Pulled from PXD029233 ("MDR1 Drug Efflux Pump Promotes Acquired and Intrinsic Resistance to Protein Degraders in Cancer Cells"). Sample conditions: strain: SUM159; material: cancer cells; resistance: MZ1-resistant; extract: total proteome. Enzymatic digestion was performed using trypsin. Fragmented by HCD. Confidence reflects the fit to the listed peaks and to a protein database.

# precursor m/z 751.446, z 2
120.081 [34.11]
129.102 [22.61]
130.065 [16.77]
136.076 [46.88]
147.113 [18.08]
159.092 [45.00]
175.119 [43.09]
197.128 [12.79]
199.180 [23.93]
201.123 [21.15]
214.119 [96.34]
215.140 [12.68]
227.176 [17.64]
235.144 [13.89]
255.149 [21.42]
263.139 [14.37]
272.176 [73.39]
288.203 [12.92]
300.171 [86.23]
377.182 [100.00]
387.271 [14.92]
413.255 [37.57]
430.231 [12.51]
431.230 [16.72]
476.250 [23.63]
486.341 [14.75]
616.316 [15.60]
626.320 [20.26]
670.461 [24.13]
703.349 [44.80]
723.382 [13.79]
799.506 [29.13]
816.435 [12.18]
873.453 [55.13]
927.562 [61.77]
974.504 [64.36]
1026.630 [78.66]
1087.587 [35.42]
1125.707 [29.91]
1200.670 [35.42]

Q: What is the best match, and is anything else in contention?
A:
1. VNYVVQEAIVVIR, fairly confident, 90%

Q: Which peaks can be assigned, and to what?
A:
- 136.076: imm(Y)
- 175.119: y1
- 214.119: b2
- 235.144: YV-CO internal
- 263.139: YV internal
- 288.203: y2
- 377.182: b3
- 387.271: y3
- 476.250: b4
- 486.341: y4
- 670.461: y6
- 799.506: y7
- 927.562: y8
- 1026.630: y9
- 1125.707: y10

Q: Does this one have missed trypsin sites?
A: None present.